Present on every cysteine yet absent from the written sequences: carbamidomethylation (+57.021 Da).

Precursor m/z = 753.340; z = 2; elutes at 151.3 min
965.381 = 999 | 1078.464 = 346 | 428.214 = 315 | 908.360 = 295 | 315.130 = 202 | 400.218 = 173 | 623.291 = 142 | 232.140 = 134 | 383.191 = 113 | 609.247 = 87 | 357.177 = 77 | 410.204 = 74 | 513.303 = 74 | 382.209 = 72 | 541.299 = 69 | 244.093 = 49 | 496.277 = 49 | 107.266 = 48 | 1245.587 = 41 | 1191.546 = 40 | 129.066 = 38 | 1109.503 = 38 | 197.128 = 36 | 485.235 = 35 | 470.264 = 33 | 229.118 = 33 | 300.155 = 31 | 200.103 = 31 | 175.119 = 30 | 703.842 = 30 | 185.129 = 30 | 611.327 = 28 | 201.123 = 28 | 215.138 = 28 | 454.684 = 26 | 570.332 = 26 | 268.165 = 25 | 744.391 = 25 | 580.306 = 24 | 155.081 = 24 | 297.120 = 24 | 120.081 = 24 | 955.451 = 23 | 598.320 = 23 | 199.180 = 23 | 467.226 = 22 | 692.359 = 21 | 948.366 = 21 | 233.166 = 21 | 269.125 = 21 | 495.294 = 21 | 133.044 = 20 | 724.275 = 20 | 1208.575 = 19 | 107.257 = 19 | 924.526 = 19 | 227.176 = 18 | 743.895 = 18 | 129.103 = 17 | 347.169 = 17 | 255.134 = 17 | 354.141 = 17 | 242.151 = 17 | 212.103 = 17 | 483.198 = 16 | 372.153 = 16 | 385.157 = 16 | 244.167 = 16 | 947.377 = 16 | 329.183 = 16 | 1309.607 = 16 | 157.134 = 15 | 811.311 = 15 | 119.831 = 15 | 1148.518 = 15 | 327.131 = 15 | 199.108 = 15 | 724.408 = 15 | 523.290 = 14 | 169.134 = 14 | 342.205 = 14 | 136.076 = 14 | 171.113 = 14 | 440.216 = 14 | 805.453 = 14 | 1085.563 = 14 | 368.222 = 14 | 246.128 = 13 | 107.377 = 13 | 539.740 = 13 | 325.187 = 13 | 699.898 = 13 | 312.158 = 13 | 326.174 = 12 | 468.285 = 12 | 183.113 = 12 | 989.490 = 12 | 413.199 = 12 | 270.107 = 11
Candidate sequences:
1. AGADLIGPSDMMDGR | confident, 99%
Formula: C60H100N18O23S2
Theoretical neutral mass: 1504.6650 Da
Explained intensity: 69%
Backbone bonds with an ion: 12 of 14
Measured neutral mass: 1504.665 Da
Stretches of unproven order: A1-G2
Peak assignments: 129.066 b(2), 155.081 int(GP), 171.113 int(IG), 175.119 y(1), 199.180 int(LI-CO), 200.103 b(3), 201.123 int(DL-CO), 227.176 int(LI), 229.118 int(DL), 232.140 y(2), 244.093 int(GAD), 268.165 int(IGP), 297.120 b(4)-H2O, 300.155 int(ADL), 315.130 b(4), 347.169 y(3), 357.177 int(GADL), 400.218 a(5), 410.204 b(5)-H2O, 428.214 b(5), 454.684 y(8)^2+, 483.198 y(9)^2+, 513.303 a(6), 523.290 b(6)-H2O, 539.740 y(10)^2+, 541.299 b(6), 580.306 b(7)-H2O, 598.320 b(7), 609.247 y(5), 724.275 y(6), 811.311 y(7), 908.360 y(8), 947.377 y(9)-H2O, 965.381 y(9), 1078.464 y(10), 1191.546 y(11)

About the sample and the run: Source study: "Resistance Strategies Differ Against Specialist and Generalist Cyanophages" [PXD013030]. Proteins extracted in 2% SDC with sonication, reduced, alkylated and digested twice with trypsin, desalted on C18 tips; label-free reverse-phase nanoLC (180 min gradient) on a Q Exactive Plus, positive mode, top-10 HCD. Recorded for this sample: organism: Synechococcus; treatment: cyanophage infection. Proteins were cut into peptides with trypsin. Spectra were acquired by HCD fragmentation.